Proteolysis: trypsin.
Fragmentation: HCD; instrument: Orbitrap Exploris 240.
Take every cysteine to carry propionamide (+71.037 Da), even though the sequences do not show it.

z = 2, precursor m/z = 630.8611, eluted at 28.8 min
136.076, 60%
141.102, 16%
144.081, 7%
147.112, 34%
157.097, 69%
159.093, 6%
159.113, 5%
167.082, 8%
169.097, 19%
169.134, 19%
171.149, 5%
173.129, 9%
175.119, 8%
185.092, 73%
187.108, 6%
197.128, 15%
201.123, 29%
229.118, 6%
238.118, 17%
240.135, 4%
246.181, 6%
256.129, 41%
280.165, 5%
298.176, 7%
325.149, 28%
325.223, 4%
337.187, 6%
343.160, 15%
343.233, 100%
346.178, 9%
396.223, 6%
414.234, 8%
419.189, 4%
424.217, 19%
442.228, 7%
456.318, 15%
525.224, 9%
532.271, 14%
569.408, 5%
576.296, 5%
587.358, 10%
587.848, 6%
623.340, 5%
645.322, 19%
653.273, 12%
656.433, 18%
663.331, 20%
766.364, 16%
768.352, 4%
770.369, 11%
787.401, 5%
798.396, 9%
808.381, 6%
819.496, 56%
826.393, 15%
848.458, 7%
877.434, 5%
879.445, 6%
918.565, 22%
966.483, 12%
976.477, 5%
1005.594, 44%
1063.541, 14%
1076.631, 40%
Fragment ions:
- 136.076: imm Y
- 141.102: internal PA-CO
- 147.112: y(1)+
- 157.097: a(2)+
- 159.113: internal SV-CO
- 167.082: b(2)-H2O+
- 169.097: internal PA
- 169.134: internal PV-CO
- 173.129: internal SL-CO
- 185.092: b(2)+
- 187.108: internal SV
- 197.128: internal PV
- 201.123: internal SL
- 238.118: b(3)-H2O+
- 246.181: y(2)+
- 256.129: b(3)+
- 325.149: b(4)-H2O+
- 325.223: y(3)-H2O+
- 343.160: b(4)+
- 343.233: y(3)+
- 414.234: a(5)+
- 424.217: b(5)-H2O+
- 442.228: b(5)+
- 456.318: y(4)+
- 656.433: y(6)+
- 787.401: b(8)-H2O+
- 819.496: y(7)+
- 918.565: y(8)+
- 1005.594: y(9)+
- 1076.631: y(10)+
Match: SPASVYSLLPVK
How sure: high, 99%
Modified residues: none; Mass error: -3.9 ppm; Explained intensity: 74%; Bonds covered: 9 of 11; Neutral mass: 1259.708 Da; Specificity: one end was not made by the enzyme